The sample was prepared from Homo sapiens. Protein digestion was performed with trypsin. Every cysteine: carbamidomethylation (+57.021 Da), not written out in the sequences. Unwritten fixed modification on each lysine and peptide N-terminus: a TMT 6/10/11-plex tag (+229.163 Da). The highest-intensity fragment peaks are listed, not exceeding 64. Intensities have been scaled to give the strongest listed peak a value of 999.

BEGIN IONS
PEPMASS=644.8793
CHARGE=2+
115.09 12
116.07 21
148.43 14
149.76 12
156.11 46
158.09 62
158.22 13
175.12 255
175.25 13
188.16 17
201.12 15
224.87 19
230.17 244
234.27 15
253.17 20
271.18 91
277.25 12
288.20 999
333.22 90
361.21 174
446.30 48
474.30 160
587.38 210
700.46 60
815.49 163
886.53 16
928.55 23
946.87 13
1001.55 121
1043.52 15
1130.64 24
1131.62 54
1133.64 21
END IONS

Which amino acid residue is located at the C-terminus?
It is arginine (R).

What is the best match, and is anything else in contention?
MLLIDADLR
Estimated confidence: 0.99

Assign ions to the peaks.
[(158.09, "y1-NH3"), (175.12, "y1"), (230.17, "tag ion"), (271.18, "y2-NH3"), (288.20, "y2"), (333.22, "a1"), (361.21, "b1"), (446.30, "a2"), (474.30, "b2"), (587.38, "b3"), (700.46, "b4"), (815.49, "b5"), (886.53, "b6"), (928.55, "y8"), (1001.55, "b7")]

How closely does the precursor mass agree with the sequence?
The deviation from the calculated m/z of 644.8785 is +1.3 ppm.